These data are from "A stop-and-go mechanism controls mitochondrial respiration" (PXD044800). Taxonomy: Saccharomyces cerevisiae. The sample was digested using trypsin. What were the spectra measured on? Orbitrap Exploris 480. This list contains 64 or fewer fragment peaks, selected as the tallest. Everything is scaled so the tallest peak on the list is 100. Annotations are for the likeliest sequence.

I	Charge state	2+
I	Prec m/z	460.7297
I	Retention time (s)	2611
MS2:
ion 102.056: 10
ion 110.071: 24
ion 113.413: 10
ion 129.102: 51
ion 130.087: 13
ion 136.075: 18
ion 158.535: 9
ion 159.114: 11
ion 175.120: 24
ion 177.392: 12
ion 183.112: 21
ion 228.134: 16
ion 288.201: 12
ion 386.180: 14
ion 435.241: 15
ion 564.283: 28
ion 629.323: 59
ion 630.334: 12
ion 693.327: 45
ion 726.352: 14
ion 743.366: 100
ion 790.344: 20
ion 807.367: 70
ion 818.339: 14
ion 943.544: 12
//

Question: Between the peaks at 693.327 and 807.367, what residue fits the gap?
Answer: The gap comes to 114.040. The residue that fits is asparagine (N), residue mass 114.043.

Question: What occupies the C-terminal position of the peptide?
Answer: R, arginine.

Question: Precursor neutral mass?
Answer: It is 919.445 Da, since (m/z − 1.00728) × 2 gives that value.

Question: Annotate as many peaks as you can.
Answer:
ion	m/z
y1 +R	175.120
y2 +I	288.201
y3 +M(ox)	435.241
y4 +E	564.283
y5 +E	693.327
y6 +N	807.367
b2 +IN	228.134
y5-CH4SO	629.323
y6-NH3	790.344
immonium E	102.056

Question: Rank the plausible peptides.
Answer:
1. INEEM(ox)IR | very strong

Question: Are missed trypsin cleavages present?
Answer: None were missed.

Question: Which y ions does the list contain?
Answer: y1, y2, y3, y4, y5 and y6.

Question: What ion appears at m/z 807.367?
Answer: m/z 807.367, ion y6, the last 6 residues (NEEMIR), charge 1+.

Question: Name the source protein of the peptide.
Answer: J domain-containing protein 1 (JID1, Q12350), residues 289 to 295.